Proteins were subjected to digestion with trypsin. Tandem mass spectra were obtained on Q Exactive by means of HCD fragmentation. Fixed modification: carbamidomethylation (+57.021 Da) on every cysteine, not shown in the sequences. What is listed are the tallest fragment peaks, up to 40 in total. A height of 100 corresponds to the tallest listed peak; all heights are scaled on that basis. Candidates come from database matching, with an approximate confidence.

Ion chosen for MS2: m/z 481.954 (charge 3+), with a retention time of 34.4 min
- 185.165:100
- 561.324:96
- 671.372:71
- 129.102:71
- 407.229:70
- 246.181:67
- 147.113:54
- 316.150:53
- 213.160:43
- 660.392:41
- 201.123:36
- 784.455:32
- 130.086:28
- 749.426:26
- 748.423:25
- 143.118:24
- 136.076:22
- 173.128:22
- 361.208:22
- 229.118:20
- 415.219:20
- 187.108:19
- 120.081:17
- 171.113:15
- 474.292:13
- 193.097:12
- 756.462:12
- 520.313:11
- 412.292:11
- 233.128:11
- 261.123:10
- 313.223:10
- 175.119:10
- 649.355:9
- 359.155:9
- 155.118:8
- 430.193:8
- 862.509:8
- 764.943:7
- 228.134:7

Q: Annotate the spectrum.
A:
y1: 147.113
y2: 246.181
y3: 361.208
y4: 474.292
y5: 561.324
y6: 660.392
b3: 313.223
b4: 412.292
b7: 671.372
b8: 784.455
y1-H2O: 129.102
y1-NH3: 130.086
a8: 756.462
int. AVG: 228.134
int. SDL: 316.150
int. VGSD: 359.155
int. SDLV: 415.219

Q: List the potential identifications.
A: KIAVGSDLVSLDVK, very strong, 99%
Probably co-isolated: VLVEIPYK, 2+, precursor 480.79. Ions: b2 213.160, y3 407.229, y4 520.313, y5 649.355, y6 748.423